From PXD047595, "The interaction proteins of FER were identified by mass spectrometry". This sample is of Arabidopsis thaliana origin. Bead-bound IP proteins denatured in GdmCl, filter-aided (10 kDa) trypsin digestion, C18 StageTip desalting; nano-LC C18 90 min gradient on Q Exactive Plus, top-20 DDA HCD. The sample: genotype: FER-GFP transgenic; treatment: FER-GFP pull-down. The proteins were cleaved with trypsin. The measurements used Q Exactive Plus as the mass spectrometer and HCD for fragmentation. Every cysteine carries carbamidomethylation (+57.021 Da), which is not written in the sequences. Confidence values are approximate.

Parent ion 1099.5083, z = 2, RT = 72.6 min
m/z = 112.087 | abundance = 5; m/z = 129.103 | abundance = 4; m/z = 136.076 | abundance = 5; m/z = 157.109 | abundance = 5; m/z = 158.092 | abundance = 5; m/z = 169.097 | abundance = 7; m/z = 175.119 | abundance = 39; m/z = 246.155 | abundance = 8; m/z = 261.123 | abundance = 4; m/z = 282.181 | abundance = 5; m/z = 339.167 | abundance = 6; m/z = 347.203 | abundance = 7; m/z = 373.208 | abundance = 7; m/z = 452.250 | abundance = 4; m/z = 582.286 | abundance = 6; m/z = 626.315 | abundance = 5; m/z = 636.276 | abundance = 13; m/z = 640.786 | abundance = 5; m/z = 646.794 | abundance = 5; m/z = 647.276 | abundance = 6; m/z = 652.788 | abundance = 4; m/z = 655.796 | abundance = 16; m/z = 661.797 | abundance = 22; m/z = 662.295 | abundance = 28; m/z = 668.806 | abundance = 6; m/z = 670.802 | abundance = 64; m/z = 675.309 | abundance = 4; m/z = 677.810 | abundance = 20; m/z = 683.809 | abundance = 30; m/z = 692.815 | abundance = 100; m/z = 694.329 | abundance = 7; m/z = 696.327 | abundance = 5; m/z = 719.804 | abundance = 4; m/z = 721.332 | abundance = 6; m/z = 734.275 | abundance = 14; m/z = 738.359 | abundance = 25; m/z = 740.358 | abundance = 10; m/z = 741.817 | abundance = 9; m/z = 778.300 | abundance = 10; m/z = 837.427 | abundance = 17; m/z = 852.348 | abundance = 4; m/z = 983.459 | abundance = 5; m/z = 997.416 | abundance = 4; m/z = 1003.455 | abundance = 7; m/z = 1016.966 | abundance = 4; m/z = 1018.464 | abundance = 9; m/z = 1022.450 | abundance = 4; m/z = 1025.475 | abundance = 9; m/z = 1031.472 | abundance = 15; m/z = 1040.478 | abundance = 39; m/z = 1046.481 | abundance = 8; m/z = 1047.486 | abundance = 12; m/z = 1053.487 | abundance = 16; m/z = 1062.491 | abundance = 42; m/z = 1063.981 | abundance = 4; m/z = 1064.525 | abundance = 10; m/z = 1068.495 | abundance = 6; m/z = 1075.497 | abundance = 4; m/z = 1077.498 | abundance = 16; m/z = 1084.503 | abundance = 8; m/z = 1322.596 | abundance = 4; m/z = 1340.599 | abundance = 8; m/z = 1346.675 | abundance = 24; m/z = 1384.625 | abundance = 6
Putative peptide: TSPALTQDPSVPEVPYMTAR + a calcium ion in place of two protons (+37.947 Da) (site open) (tentative)
Annotated peaks: imm(R-NH3) at 112.087; imm(Y) at 136.076; y1-H2O at 157.109; y1-NH3 at 158.092; y1 at 175.119; y2 at 246.155; int(PAL) at 282.181; b4-H2O at 339.167; y3 at 347.203; b5-H2O at 452.250; y6-NH3 at 721.332; y6 at 738.359; y13-NH3++ at 741.817; y7 at 837.427; y19-NH3++ at 1040.478; y12 at 1346.675